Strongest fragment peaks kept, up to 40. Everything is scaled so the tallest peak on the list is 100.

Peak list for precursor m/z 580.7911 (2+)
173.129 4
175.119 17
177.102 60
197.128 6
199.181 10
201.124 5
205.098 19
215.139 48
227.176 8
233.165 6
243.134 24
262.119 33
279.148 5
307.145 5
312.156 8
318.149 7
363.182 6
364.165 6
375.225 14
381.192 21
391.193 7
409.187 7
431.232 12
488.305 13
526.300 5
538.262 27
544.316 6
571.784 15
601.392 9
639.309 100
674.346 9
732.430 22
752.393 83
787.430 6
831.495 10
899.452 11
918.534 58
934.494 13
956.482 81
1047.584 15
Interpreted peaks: y1+ at 175.12, a2+ at 177.10, int IT-H2O at 197.13, b2+ at 205.10, int IT at 215.14, b3+ at 262.12, a4+ at 381.19, y3+ at 391.19, b4+ at 409.19, y4+ at 538.26, parent-H2O++ at 571.78, y5+ at 639.31, y6+ at 752.39, y8+ at 956.48
Best match: GFGFITFTDR
Conf.: 99%
Not ruled out: none
PTMs: none
Precursor mass error: +1.2 ppm
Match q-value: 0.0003
Order not shown by the fragments: G1-F2, T8-D9

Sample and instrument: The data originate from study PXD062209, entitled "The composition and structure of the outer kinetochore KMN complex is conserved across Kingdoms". Sample species: Arabidopsis thaliana. The sample: material: cell suspension culture; extract: GSrhino affinity purification, on-bead digest. Digestion was done with trypsin. Tandem mass spectra were obtained on Q Exactive.